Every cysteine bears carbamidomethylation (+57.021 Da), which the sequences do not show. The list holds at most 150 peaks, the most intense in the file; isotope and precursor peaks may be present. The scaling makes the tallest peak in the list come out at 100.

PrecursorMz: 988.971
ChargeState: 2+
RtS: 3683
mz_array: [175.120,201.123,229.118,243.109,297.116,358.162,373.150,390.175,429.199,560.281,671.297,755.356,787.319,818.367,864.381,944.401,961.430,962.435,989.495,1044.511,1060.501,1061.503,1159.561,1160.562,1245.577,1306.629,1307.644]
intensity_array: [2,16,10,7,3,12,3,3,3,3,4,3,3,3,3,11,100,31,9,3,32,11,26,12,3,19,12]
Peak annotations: 175.120 [y1]; 864.381 [y7]; 961.430 [y8]; 1060.501 [y9]; 1159.561 [y10]; 1306.629 [y11]; 229.118 [b2]; 358.162 [b3]; 429.199 [b4]; 671.297 [b6]; 818.367 [b7]; 944.401 [y8-NH3]; 201.123 [a2]; 243.109 [internal-NQ]; 390.175 [internal-NQF]; 962.435 [y8 13C]; 1061.503 [y9 13C]; 1160.562 [y10 13C]
Shortlist:
#1 DLEANQFVVPGSNYHMR (confidence 0.99)
Molecular formula: C86H129N25O27S; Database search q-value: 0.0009; Observed mass: 1975.927 Da; Order not fixed by the main ion series: D1-L2, N5-Q6, G11-M16

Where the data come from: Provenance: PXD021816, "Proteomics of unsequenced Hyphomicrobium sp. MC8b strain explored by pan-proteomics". Sample from Hyphomicrobium sp. MC8b. Proteins were digested with trypsin. Run on Q Exactive HF.